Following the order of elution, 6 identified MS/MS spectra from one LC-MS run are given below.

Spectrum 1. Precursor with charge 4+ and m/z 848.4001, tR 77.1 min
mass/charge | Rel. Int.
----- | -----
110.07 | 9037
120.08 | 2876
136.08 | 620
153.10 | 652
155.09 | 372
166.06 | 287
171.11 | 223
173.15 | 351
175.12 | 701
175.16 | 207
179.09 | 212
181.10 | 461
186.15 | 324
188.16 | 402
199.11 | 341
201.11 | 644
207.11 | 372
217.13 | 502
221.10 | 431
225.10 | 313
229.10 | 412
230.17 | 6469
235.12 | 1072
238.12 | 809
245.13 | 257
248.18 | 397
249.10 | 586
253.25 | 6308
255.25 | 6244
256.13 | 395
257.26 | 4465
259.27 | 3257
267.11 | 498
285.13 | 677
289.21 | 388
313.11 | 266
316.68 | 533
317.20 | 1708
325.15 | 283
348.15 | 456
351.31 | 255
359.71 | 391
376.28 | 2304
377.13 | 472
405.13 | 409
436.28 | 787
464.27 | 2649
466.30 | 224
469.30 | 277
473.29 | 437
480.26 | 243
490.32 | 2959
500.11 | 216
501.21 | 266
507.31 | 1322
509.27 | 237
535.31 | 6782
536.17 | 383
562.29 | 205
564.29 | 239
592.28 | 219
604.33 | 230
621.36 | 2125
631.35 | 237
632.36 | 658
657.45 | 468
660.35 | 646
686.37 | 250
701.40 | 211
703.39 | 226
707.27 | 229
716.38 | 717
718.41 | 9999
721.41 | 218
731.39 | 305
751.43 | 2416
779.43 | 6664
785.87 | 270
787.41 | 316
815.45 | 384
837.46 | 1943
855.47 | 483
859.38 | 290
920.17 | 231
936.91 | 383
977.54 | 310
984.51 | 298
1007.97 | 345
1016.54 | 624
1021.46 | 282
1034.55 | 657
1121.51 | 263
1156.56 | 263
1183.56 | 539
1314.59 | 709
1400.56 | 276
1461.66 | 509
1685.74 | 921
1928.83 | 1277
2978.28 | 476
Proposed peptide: [+229.1629]-SFAPFPTGC[+45.9877]MFHSEGGLMSFEHPMNK[+229.1629] (probable)
Protein match: DUF3700 domain-containing protein (KIW84_056873, A0A9D4X0M3)
Explained peaks: 110.07 is immonium H | 120.08 is immonium F | 171.11 is int. GL | 181.10 is int. PT-H2O | 199.11 is int. PT | 201.11 is int. PM-CO | 217.13 is int. PF-CO | 225.10 is int. HS | 229.10 is int. PM | 230.17 is whole tag | 235.12 is int. HP | 238.12 is int. PTG-H2O | 245.13 is int. PF | 249.10 is int. EH-H2O | 256.13 is int. PTG | 267.11 is int. EH | 285.13 is int. FH | 289.21 is a_1 | 317.20 is b_1 | 359.71 is y_4^2 | 376.28 is y_1 | 405.13 is int. PTGC[+45.9877] | 436.28 is a_2 | 464.27 is b_2 | 473.29 is y_2-NH3 | 490.32 is y_2 | 501.21 is int. FHSE | 507.31 is a_3 | 535.31 is b_3 | 536.17 is int. PTGC[+45.9877]M | 604.33 is y_3-NH3 | 621.36 is y_3 | 632.36 is b_4 | 718.41 is y_4 | 751.43 is a_5 | 779.43 is b_5 | 855.47 is y_5 | 977.54 is b_7 | 984.51 is y_6 | 1016.54 is b_8-H2O | 1021.46 is b_17^2 | 1034.55 is b_8 | 1183.56 is b_9 | 1314.59 is b_10 | 1461.66 is b_11 | 1685.74 is b_13 | 1928.83 is b_16

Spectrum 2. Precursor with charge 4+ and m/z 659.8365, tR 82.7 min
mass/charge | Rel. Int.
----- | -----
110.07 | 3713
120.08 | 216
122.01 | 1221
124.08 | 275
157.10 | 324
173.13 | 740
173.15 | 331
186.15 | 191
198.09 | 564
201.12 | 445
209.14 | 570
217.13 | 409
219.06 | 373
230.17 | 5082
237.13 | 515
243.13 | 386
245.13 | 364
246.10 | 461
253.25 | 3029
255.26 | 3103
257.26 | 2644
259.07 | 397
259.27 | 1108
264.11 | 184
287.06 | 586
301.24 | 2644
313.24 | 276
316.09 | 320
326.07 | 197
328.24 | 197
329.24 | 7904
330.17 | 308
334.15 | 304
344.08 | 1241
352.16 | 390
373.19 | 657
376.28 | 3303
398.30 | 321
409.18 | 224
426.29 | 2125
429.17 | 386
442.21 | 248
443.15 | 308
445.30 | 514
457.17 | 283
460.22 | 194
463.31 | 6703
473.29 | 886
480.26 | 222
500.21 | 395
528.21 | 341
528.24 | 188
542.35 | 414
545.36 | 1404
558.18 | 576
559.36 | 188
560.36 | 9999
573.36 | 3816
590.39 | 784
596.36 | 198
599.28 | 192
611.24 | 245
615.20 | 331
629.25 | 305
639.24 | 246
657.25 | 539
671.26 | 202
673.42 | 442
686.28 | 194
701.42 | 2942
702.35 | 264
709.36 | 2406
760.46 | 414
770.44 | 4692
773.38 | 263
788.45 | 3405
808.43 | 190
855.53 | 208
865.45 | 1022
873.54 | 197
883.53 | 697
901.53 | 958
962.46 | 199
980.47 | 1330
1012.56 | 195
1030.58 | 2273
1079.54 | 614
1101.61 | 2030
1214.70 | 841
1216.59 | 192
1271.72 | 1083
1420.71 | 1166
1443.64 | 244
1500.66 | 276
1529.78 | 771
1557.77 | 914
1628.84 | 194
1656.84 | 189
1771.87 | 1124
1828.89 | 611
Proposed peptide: [+229.1629]-VPFQSLEALGC[+45.9877]HVDGVC[+45.9877]PSK[+229.1629] (probable)
Protein match: Protein DJ-1 D (KIW84_054138, A0A9D4WV12)
Explained peaks: 110.07 is immonium H | 120.08 is immonium F | 157.10 is int. GV | 173.13 is int. SL-CO | 201.12 is int. SL | 209.14 is int. HV-CO | 217.13 is int. PF-CO | 230.17 is whole tag | 237.13 is int. HV | 243.13 is int. LE | 245.13 is int. PF | 259.07 is int. C[+45.9877]H-CO | 287.06 is int. C[+45.9877]H | 301.24 is a_1 | 329.24 is b_1 | 330.17 is int. SLE | 344.08 is int. GC[+45.9877]H | 352.16 is int. HVD | 373.19 is int. PFQ | 376.28 is y_1 | 398.30 is a_2 | 409.18 is int. HVDG | 426.29 is b_2 | 443.15 is int. GC[+45.9877]HV | 445.30 is y_2-H2O | 457.17 is int. LGC[+45.9877]H | 460.22 is int. PFQS | 463.31 is y_2 | 542.35 is y_3-H2O | 545.36 is a_3 | 560.36 is y_3 | 573.36 is b_3 | 673.42 is a_4 | 701.42 is b_4 | 702.35 is int. PFQSLE | 709.36 is y_4 | 760.46 is a_5 | 770.44 is b_5-H2O | 788.45 is b_5 | 808.43 is y_5 | 865.45 is y_6 | 873.54 is a_6 | 883.53 is b_6-H2O | 901.53 is b_6 | 962.46 is y_7-H2O | 980.47 is y_7 | 1012.56 is b_7-H2O | 1030.58 is b_7 | 1079.54 is y_8 | 1101.61 is b_8 | 1214.70 is b_9 | 1271.72 is b_10 | 1420.71 is b_11 | 1529.78 is a_12 | 1557.77 is b_12 | 1628.84 is a_13 | 1656.84 is b_13 | 1771.87 is b_14 | 1828.89 is b_15

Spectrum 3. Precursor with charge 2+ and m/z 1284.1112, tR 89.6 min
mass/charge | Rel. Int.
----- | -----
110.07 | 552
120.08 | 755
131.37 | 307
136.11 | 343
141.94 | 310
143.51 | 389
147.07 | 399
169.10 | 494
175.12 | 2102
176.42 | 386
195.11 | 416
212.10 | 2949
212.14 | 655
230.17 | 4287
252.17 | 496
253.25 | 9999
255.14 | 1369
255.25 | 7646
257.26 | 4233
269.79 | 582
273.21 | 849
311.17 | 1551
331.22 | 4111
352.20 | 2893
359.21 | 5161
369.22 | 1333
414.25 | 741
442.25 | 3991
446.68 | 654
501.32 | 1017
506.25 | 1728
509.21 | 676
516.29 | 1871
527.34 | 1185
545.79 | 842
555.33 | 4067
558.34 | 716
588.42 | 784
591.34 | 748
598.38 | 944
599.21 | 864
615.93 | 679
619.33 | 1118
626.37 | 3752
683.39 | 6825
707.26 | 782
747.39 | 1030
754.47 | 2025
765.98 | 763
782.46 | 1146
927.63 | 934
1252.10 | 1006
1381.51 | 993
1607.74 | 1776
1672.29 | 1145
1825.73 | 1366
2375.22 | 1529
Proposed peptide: [+229.1629]-EM[+15.9949]LAGVNPNVIC[+45.9877]C[+45.9877]LQEFPPR (probable)
Explained peaks: 120.08 is immonium F | 175.12 is y_1 | 230.17 is whole tag | 255.14 is y_2-NH3 | 311.17 is int. VNP | 331.22 is a_1 | 352.20 is y_3-NH3 | 359.21 is b_1 | 369.22 is y_3 | 442.25 is b_2-CH4SO | 506.25 is b_2 | 516.29 is y_4 | 555.33 is b_3-CH4SO | 591.34 is a_3 | 619.33 is b_3 | 626.37 is b_4-CH4SO | 683.39 is b_5-CH4SO | 747.39 is b_5 | 782.46 is b_6-CH4SO

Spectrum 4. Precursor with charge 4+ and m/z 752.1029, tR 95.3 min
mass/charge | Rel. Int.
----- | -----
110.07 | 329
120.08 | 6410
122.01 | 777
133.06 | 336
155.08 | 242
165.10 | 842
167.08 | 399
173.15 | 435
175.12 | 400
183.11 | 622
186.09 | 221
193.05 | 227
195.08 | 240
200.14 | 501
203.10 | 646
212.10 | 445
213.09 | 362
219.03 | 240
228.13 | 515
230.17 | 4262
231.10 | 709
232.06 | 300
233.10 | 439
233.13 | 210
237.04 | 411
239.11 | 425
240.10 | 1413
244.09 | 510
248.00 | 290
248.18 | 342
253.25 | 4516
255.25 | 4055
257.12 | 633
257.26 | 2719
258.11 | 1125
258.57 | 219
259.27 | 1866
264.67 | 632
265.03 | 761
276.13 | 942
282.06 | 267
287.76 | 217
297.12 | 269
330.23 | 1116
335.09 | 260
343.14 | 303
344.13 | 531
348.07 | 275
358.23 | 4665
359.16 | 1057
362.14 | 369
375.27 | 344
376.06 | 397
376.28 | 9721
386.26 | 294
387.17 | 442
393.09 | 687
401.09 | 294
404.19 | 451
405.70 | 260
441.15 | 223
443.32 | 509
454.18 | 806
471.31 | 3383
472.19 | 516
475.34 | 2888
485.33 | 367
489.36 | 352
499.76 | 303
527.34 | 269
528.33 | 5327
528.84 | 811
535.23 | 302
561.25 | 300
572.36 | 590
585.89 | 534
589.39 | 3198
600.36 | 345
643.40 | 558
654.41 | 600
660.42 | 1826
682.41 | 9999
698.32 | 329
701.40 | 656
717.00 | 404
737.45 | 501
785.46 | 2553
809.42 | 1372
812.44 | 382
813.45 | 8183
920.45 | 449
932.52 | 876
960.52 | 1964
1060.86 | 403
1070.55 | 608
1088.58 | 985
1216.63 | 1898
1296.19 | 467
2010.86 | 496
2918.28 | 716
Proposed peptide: [+229.1629]-QIGPGMFQQMTEQVC[+45.9877]DQC[+45.9877]ANVK[+229.1629] (probable)
Protein match: DnaJ protein ERDJ3B (KIW84_030927, A0A9D5AZZ0)
Explained peaks: 120.08 is immonium F | 155.08 is int. GP | 186.09 is int. AN | 200.14 is int. QV-CO | 203.10 is int. TE-CO | 212.10 is int. GPG | 213.09 is int. TE-H2O | 228.13 is int. QV | 230.17 is whole tag | 231.10 is int. TE | 233.10 is int. MT | 237.04 is int. C[+45.9877]D-CO | 240.10 is int. EQ-H2O | 244.09 is int. DQ | 257.12 is int. QQ | 258.11 is int. EQ | 265.03 is int. C[+45.9877]D | 276.13 is int. FQ | 330.23 is a_1 | 335.09 is int. C[+45.9877]AN | 343.14 is int. GPGM | 344.13 is int. MTE-H2O | 358.23 is b_1 | 359.16 is int. TEQ | 362.14 is int. MTE | 376.28 is y_1 | 393.09 is int. C[+45.9877]DQ | 404.19 is int. FQQ | 443.32 is a_2 | 471.31 is b_2 | 475.34 is y_2 | 528.33 is b_3 | 561.25 is int. PGMFQ | 572.36 is y_3-NH3 | 589.39 is y_3 | 643.40 is y_4-NH3 | 654.41 is a_5 | 660.42 is y_4 | 682.41 is b_5 | 785.46 is a_6 | 809.42 is y_5 | 813.45 is b_6 | 920.45 is y_6-NH3 | 932.52 is a_7 | 960.52 is b_7 | 1088.58 is b_8 | 1216.63 is b_9

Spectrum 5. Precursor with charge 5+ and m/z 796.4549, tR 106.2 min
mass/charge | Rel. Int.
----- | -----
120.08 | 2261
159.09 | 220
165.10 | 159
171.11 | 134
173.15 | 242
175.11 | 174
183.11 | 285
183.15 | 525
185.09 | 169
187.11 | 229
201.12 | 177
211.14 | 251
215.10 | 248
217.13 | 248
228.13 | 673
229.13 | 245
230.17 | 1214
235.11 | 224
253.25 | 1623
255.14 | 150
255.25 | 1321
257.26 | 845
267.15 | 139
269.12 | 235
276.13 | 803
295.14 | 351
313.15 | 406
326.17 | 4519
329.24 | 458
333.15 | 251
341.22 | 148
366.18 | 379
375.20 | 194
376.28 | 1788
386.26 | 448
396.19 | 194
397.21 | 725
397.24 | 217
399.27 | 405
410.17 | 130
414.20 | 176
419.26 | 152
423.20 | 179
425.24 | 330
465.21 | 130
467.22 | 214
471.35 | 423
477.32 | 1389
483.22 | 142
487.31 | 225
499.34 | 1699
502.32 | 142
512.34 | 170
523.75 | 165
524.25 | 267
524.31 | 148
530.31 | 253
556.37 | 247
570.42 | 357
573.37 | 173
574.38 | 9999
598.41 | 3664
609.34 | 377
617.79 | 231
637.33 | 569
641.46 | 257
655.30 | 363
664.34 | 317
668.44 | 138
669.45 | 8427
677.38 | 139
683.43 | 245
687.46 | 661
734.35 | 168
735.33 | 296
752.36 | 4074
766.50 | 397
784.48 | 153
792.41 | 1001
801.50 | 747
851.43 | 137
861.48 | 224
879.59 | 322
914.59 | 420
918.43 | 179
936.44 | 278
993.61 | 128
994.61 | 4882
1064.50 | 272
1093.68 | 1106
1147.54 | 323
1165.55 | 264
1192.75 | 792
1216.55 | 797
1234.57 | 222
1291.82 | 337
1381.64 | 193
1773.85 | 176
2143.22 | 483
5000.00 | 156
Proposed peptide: (tmt)-VGLVAPIDVVVPPGNTGLDPSQTSFFQVLNIPTK(tmt) (secure)
Monoisotopic mass: 3977.2283 Da
Backbone bonds with an ion: 17 of 33
Explained peaks: 120.08 is immonium F | 171.11 is int. GL | 183.15 is int. PI-CO | 185.09 is int. PS | 187.11 is int. DV-CO | 211.14 is int. PI | 215.10 is int. DV | 228.13 is int. QV | 230.17 is whole tag | 235.11 is int. SF | 267.15 is int. FF-CO | 269.12 is int. PGN | 276.13 is int. FQ | 295.14 is int. FF | 313.15 is int. PSQ | 326.17 is int. PID | 329.24 is b_1 | 341.22 is int. QVL | 366.18 is int. PPGN | 375.20 is int. FQV | 376.28 is y_1 | 386.26 is b_2 | 397.21 is int. APID | 414.20 is int. PSQT | 423.20 is int. FFQ | 425.24 is int. PIDV | 467.22 is int. PPGNT | 471.35 is a_3 | 477.32 is y_2 | 483.22 is int. TSFF | 499.34 is b_3 | 524.25 is int. PPGNTG | 524.31 is int. PIDVV | 556.37 is y_3-H2O | 570.42 is a_4 | 574.38 is y_3 | 598.41 is b_4 | 641.46 is a_5 | 669.45 is b_5 | 687.46 is y_4 | 766.50 is b_6 | 784.48 is y_5-NH3 | 801.50 is y_5 | 879.59 is b_7 | 914.59 is y_6 | 994.61 is b_8 | 1093.68 is b_9 | 1192.75 is b_10 | 1291.82 is b_11
Likely interfering peptide: (tmt)-SNVFDPFSLDVWDPLK(tmt)DFPFSNSSLSASFPR/5 at m/z 796.21, with 530.31 is b_3 | 664.34 is y_6 | 677.38 is b_4 | 792.41 is b_5

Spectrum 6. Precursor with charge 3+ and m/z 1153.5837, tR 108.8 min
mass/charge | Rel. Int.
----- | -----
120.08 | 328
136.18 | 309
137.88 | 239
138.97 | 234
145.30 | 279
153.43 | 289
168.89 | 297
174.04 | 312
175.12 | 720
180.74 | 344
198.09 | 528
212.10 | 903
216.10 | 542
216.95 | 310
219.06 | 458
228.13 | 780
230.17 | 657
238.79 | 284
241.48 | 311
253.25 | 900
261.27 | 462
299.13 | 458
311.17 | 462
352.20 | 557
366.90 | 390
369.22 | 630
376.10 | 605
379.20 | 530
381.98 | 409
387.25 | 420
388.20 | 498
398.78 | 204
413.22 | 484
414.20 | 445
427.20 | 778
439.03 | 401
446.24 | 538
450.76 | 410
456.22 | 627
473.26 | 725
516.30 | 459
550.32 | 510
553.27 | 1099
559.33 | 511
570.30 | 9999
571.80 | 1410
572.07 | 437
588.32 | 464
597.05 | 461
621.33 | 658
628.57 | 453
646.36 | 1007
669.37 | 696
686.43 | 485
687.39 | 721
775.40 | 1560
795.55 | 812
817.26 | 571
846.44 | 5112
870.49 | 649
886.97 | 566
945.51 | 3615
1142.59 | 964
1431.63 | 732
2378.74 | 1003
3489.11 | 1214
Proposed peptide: [+229.1629]-ESLSEAVNTVINLLGMQPC[+45.9877]EGTEVVPPNSR (probable)
Protein match: Coatomer subunit gamma (KIW84_074296, A0A9D4ZWN5)
Explained peaks: 175.12 is y_1 | 198.09 is int. NT-H2O | 212.10 is int. PN | 216.10 is int. NT | 228.13 is int. IN | 230.17 is whole tag | 299.13 is int. PNS | 376.10 is int. PC[+45.9877]E | 414.20 is int. EAVN | 446.24 is b_2 | 456.22 is y_4-NH3 | 553.27 is y_5-NH3 | 559.33 is b_3 | 570.30 is y_5 | 646.36 is b_4 | 669.37 is y_6 | 775.40 is b_5 | 846.44 is b_6 | 945.51 is b_7 | 1142.59 is b_9-H2O

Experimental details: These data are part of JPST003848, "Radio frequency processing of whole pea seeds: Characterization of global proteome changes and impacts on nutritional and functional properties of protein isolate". Sample from Lathyrus oleraceus subsp. oleraceus. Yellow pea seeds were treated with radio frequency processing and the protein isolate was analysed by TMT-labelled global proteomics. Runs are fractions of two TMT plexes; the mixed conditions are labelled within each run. Recorded for this sample: material: seed protein isolate. The protein sample was treated with trypsin for digestion. The peptides were measured on Q Exactive.